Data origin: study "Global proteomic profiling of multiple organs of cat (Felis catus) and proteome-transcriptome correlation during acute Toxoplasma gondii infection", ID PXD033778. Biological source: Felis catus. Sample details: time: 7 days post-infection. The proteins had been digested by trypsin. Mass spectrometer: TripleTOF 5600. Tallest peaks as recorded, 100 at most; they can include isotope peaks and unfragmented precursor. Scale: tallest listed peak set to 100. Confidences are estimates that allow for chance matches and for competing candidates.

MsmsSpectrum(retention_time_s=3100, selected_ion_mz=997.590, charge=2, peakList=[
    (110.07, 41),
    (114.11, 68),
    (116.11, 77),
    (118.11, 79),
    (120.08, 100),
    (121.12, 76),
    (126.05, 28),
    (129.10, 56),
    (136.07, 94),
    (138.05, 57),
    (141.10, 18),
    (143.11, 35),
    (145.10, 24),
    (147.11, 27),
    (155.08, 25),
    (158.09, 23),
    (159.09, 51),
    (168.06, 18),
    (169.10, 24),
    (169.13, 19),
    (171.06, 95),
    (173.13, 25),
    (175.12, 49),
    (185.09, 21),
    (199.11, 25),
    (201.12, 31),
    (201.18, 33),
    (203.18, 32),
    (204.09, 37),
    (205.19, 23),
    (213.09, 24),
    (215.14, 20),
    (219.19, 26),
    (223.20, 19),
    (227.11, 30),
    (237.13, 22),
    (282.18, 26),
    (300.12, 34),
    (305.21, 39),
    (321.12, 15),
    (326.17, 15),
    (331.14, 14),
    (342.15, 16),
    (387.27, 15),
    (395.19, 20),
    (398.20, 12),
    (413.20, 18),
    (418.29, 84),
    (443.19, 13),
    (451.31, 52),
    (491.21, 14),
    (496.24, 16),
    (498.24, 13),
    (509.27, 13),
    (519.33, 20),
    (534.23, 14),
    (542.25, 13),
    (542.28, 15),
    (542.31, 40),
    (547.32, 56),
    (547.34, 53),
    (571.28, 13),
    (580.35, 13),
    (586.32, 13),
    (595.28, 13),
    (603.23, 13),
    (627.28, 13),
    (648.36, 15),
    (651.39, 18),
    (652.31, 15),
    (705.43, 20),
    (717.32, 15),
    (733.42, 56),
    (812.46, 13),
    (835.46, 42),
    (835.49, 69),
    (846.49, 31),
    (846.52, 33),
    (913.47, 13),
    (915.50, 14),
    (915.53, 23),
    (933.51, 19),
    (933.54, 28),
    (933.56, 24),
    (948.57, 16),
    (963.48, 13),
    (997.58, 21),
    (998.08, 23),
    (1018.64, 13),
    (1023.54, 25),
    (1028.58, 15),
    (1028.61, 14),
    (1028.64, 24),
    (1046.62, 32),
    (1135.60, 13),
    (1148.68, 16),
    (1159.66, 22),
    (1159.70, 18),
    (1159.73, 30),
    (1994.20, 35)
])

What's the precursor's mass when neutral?
Multiplying (m/z − 1.00728) by 2 gives a neutral mass of 1993.165 Da.

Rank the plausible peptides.
[iTRAQ8plex]-LEWLSLLPSAEK[iTRAQ8plex]
Probability: 99%
Other contenders: none found

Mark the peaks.
451.31 (y1); 580.35 (y2); 651.39 (y3); 835.49 (y5); 948.57 (y6); 1148.68 (y8); 418.29 (b1); 547.34 (b2); 733.42 (b3); 846.52 (b4); 933.54 (b5); 1046.62 (b6); 1159.70 (b7); 915.53 (b5-H2O); 1028.61 (b6-H2O); 705.43 (a3); 159.09 (Imm-W); 114.11 (tag reporter); 116.11 (tag reporter); 118.11 (tag reporter); 121.12 (tag reporter)

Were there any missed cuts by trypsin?
There are none.

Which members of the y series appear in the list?
y1, y2, y3, y5, y6 and y8.